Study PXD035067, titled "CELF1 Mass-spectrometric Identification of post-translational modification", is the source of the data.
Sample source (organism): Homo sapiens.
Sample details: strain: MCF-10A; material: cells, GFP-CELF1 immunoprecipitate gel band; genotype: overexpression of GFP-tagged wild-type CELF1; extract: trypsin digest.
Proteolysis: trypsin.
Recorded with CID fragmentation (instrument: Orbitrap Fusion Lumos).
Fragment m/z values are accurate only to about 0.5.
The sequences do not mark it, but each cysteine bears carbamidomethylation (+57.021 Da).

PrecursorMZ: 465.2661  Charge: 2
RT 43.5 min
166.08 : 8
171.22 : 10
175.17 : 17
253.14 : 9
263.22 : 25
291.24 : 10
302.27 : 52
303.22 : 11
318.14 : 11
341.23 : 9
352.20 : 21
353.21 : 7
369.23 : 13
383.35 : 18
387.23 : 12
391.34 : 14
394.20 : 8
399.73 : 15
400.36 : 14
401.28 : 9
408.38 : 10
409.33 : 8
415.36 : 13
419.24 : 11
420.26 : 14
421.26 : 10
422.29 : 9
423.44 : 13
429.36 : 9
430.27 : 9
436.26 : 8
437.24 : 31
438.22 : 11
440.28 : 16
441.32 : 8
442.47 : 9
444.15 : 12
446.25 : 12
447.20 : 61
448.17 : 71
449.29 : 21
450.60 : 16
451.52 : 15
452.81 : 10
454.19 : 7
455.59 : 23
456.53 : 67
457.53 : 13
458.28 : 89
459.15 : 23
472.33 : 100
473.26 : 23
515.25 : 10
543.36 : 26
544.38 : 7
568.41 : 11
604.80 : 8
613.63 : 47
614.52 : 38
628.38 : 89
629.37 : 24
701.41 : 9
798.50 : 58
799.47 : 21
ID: DLSAAGIGLL
Posterior probability: 0.99
Could also be: -
PTMs: none
Calculated mass: 928.5229 Da
Bond coverage: 6 of 9
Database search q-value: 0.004
Protein match: Matrin-3 (MATR3, P43243)
Organism: Homo sapiens
Specificity: one end was not made by the enzyme
Order not fixed by the main ion series: D1-L2, S3-A4, G8-L9
Peak annotations: 302.27 y3; 369.23 b4-H2O; 387.23 b4; 415.36 y4; 440.28 b5-H2O; 456.53 parent-H2O^2; 458.28 b5; 459.15 b5 iso1; 472.33 y5; 473.26 y5 iso1; 515.25 b6; 543.36 y6; 544.38 y6 iso1; 628.38 b7; 629.37 b7 iso1; 701.41 y8; 798.50 b9; 799.47 b9 iso1